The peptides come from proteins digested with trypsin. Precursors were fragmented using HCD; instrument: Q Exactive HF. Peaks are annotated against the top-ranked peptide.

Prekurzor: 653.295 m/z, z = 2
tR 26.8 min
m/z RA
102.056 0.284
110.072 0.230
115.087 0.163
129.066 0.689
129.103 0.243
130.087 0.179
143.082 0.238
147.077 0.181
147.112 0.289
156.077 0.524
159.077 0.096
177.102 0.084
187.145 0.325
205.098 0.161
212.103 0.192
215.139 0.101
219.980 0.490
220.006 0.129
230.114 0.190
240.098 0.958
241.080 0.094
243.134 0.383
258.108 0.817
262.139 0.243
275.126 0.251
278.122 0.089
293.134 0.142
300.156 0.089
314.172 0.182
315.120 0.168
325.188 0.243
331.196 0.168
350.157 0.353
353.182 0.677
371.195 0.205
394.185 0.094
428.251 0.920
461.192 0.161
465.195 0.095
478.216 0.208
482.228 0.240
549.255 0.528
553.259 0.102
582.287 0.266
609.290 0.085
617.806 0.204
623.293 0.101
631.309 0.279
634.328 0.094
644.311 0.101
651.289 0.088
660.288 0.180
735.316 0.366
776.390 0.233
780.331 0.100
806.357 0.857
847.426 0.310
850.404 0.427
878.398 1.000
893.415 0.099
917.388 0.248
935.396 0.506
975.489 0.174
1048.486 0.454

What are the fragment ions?
156.077 = y1 +H, 293.134 = y2 +H, 350.157 = y3 +G, 478.216 = y4 +Q, 549.255 = y5 +A, 275.126 = y5++, 735.316 = y6 +E(+57.02), 806.357 = y7 +A, 935.396 = y8 +E, 1048.486 = y9 +L, 258.108 = b2 +EQ, 371.195 = b3 +L, 461.192 = y4-NH3, 917.388 = y8-H2O, 240.098 = b2-H2O, 241.080 = b2-NH3, 353.182 = b3-H2O, 482.228 = b4-H2O, 553.259 = b5-H2O, 102.056 = a1, 230.114 = a2, 215.139 = internal LE-CO, 243.134 = internal LE, 314.172 = internal LEA, 394.185 = internal AQGH, 110.072 = H immonium

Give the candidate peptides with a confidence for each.
1. EQLEAE(+57.02)AQGHH 90%

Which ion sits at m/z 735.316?
Peak at m/z 735.316, assigned y6: the last 6 residues (EAQGHH), charge 1+.

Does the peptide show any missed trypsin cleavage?
No site was missed.

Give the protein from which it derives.
ATP synthase subunit d, mitochondrial (ATPsynD, Q24251), residues 168 to 178.

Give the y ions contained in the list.
y1, y2, y3, y4, y5, y6, y7, y8 and y9.